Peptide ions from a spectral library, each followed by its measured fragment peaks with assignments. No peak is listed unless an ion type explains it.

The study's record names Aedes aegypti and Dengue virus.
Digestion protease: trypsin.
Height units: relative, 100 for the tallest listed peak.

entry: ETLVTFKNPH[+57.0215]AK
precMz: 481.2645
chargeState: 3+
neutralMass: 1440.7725
mz: [102.055,110.071,120.081,129.102,130.086,147.112,185.164,187.143,197.128,201.123,203.102,213.086,213.159,215.138,218.149,221.127,249.123,266.124,276.171,292.139,326.169,376.212,412.229,441.237,449.747,491.265,500.271,509.281,540.799,549.805,606.302,623.324,751.417,898.486,999.531]
y: [15,30,39,100,13,17,26,17,6,18,8,13,10,8,7,50,9,9,10,16,10,21,23,9,20,21,44,61,6,21,9,43,41,19,16]
assignment: ["a1","imm(H)","imm(F)","y1-H2O","y1-NH3","y1","LV-CO internal","TL-CO internal","TL-H2O internal","y2-NH3","a2","b2-H2O","LV internal","TL internal","y2","TF-CO internal","TF internal","H[+57.0215]A internal","FK internal","PH[+57.0215] internal","b3-H2O","y6 2+","y3","y7-NH3 2+","y7 2+","y8-H2O 2+","y8 2+","y4","y9-H2O 2+","y9 2+","y5-NH3","y5","y6","y7","y8"]
Assignment confidence: 0.90